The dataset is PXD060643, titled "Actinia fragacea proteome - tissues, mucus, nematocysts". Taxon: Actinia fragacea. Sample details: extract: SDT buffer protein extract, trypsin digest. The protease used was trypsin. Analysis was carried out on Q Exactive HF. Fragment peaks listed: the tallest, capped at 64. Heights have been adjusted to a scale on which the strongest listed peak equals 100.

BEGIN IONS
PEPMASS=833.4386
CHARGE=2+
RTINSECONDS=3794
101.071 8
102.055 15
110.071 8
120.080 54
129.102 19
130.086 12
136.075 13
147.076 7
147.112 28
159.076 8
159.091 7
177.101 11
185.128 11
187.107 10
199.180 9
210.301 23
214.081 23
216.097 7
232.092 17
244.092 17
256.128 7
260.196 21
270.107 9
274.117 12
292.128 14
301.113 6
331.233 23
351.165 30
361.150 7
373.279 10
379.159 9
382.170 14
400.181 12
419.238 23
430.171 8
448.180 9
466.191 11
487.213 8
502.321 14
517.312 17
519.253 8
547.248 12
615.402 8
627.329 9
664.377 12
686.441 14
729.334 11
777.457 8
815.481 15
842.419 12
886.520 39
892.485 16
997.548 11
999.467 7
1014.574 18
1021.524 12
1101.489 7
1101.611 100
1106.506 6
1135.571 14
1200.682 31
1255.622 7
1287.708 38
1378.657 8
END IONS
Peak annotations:
147.112: y1
260.196: y2
373.279: y3
502.321: y4
615.402: y5
686.441: y6
815.481: y7
886.520: y8
1014.574: y9
1101.611: y10
1200.682: y11
1287.708: y12
232.092: b3
379.159: b4
466.191: b5
129.102: y1-H2O
130.086: y1-NH3
997.548: y9-NH3
214.081: b3-H2O
361.150: b4-H2O
448.180: b5-H2O
547.248: b6-H2O
147.076: a2
351.165: a4
185.128: int AL
187.107: int SV
216.097: int SQ
274.117: int SGF-H2O
292.128: int SGF
400.181: int QAEA
101.071: immonium Q
102.055: immonium E
120.080: immonium F
Matches:
#1 SSGFSVSQAEALELIK: 99%
Mods: none
Chemical formula: C73H120N18O26
Monoisotopic mass: 1664.8621 Da
Intensity explained: 65%
Bond coverage: 13 of 15
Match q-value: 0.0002
Protein: Profilin (LOC116300304, A0A6P8IC35)
Protein positions: 33-48
Precursor neutral mass: 1664.863 Da
Residues the ladder does not order: S1-G3